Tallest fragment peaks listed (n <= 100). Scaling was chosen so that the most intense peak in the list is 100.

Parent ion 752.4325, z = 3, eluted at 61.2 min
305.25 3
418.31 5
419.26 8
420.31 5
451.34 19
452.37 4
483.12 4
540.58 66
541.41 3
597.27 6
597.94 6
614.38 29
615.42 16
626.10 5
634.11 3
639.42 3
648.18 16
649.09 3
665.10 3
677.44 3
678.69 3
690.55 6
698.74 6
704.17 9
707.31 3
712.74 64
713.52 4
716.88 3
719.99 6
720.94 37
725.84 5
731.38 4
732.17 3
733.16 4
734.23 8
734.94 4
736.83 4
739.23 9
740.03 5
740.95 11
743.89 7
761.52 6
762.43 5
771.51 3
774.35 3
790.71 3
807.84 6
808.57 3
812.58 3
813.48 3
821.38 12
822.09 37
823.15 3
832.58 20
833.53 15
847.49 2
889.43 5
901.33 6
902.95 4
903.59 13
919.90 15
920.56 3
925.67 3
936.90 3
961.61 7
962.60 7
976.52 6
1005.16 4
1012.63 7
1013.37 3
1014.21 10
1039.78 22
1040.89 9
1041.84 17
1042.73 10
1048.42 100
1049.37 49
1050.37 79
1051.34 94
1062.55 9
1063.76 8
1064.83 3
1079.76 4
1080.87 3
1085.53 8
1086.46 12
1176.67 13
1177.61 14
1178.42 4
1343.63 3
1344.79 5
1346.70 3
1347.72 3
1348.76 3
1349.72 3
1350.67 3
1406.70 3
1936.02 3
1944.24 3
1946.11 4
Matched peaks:
451.34  y_1
614.38  y_2
761.52  y_3
832.58  y_4
961.61  y_5
1062.55  y_6
1176.67  y_7
919.90  y_10++
418.31  b_1
1079.76  b_4
540.58  b_4++
648.18  b_6++
712.74  b_7++
821.38  b_9++
902.95  b_10++
739.23  b_8-H2O++
452.37  y_1 isotope
1080.87  b_4 isotope
Peptide candidates:
1) (tmtpro)-LK(tmtpro)NDNTEAFYK(tmtpro)	0.99
Modifications: a TMTpro tag on the N-terminus, a TMTpro tag on K2 and a TMTpro tag on K11
Monoisotopic mass: 2254.2779 Da
Precursor error: -1.0 ppm
Share of listed intensity explained: 27%
Backbone bonds with an ion: 8 of 10
Protein's organism: Homo sapiens
Precursor neutral mass: 2254.276 Da
Order not shown by the fragments: K2-D4

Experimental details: The sample was prepared from Homo sapiens. Recorded for this sample: strain: HEK293T; material: cell lysate, soluble fraction after heating; treatment: thermal gradient 42-62 °C (PISA); fraction: 2. Protease for the digest: trypsin. The fragmentation method was CID, and the measurements were made on Orbitrap Eclipse. Fragments were measured at unit resolution, so match them within 0.5 m/z.